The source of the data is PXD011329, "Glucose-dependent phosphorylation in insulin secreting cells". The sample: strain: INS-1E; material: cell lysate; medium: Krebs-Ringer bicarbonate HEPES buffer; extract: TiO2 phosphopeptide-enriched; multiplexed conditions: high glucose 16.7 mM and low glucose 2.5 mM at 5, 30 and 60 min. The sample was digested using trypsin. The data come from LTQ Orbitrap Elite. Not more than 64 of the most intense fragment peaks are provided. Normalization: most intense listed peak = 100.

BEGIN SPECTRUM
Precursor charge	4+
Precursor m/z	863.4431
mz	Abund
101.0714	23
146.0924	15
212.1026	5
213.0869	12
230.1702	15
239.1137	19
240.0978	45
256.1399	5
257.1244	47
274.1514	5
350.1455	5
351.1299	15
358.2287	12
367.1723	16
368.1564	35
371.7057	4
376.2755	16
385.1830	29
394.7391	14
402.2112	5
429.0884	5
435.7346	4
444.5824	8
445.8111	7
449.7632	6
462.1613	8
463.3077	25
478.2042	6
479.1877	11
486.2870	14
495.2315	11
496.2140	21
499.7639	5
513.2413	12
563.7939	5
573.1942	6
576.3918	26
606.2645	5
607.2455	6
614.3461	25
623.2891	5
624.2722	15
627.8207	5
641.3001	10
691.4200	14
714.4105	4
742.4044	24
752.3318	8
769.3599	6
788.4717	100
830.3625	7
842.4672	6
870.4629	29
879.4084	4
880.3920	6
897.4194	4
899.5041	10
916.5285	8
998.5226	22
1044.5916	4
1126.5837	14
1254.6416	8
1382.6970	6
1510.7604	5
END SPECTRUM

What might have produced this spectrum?
  (+229.16)-QQQQQQQQQQQQQQQQQQQPDLSK(+229.16) (very strong)

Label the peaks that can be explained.
  788.4717 y5
  257.1244 internal-QQ
  870.4629 b5
  385.1830 internal-QQQ
  576.3918 y3
  614.3461 b3
  463.3077 y2
  742.4044 b4
  101.0714 Q immonium
  998.5226 b6
  376.2755 y1
  230.1702 intact tag
  394.7391 y5++
  486.2870 b2
  691.4200 y4
  1126.5837 b7
  513.2413 internal-QQQQ
  358.2287 b1
  213.0869 internal-PD
  899.5041 y6-NH3
  916.5285 y6
  1254.6416 b8
  1382.6970 b9
  449.7632 y6-H2O++
  842.4672 a5
  1510.7604 b10
  1044.5916 y7
  714.4105 a4

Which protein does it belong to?
Glucocorticoid receptor (Nr3c1, P06536), residues 78 to 101.

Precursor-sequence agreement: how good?
Theory gives m/z 863.4423; the error is then +0.9 ppm.